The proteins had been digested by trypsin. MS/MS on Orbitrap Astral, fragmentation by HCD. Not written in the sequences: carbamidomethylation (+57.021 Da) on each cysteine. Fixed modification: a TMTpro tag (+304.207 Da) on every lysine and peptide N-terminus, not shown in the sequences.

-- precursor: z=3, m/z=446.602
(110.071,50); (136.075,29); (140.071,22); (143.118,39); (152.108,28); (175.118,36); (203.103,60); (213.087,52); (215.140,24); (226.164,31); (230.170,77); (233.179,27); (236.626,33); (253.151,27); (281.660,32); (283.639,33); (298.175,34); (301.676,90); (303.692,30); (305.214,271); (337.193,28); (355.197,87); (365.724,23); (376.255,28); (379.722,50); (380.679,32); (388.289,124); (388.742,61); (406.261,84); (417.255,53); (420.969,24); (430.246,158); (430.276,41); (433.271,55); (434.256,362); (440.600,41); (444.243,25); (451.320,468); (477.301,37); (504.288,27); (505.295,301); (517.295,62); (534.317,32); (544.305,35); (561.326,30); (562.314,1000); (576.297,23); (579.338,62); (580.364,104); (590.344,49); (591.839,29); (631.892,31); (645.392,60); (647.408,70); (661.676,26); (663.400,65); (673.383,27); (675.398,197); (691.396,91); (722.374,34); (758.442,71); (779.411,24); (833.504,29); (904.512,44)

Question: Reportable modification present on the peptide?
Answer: Yes, dehydration on T5.

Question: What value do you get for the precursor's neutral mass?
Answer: M = (m/z − 1.00728) × 3 = 1336.784 Da.

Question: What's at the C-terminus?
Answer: Lysine (K).

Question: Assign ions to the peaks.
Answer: b3 562.314; y1 451.320; b1 434.256; b2 505.295; intact tag 305.214; b4 675.398; y2 580.364; a1 406.261; b5 758.442; a4 647.408; y3 663.400; y4++ 388.742; y3-H2O 645.392; y5++ 417.255; int T[Dehydrated]E 213.087; precursor-H2O+++ 440.600; a2 477.301; b3-H2O 544.305; a3 534.317; y1++ 226.164; y5 833.504

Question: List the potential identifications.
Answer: EAGIT[Dehydrated]EK 0.90

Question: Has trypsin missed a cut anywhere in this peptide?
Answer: The peptide contains none.

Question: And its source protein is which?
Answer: Triosephosphate isomerase (TPI1, P60174), residues 136 to 142.